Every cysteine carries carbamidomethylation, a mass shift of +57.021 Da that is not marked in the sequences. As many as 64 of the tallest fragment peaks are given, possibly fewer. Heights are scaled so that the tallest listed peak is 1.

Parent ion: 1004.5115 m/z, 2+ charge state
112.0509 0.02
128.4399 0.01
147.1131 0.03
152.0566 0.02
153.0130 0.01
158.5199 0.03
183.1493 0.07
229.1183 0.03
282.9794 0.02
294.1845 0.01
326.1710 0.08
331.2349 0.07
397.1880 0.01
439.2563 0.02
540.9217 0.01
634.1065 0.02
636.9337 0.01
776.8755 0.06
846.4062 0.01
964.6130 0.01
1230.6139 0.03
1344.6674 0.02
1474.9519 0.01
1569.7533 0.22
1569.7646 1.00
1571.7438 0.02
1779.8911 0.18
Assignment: VEPIPQNGPCGDNSLVALK
Est. probability: 90%
Precursor mass error: -0.5 ppm
Explained intensity: 73%
Taxon: Escherichia coli
Marked peaks: 147.1131 y1 | 229.1183 b2 | 326.1710 b3 | 331.2349 y3 | 439.2563 b4 | 776.8755 y15-17^2 | 1230.6139 y12 | 1344.6674 y13 | 1569.7646 y15 | 1779.8911 y17

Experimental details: In terms of species, the sample is from Escherichia coli. Sample details: strain: chi1488 (minicell-producing); material: minicells (cell poles); extract: anti-GFP pull-down of MS2-GFP-bound RNA, on-bead tryptic digest. The digesting enzyme was trypsin. Measurements were performed with Q Exactive Plus as the instrument. Fragment m/z values are singly charged equivalents where a charge could be assigned, and as recorded otherwise.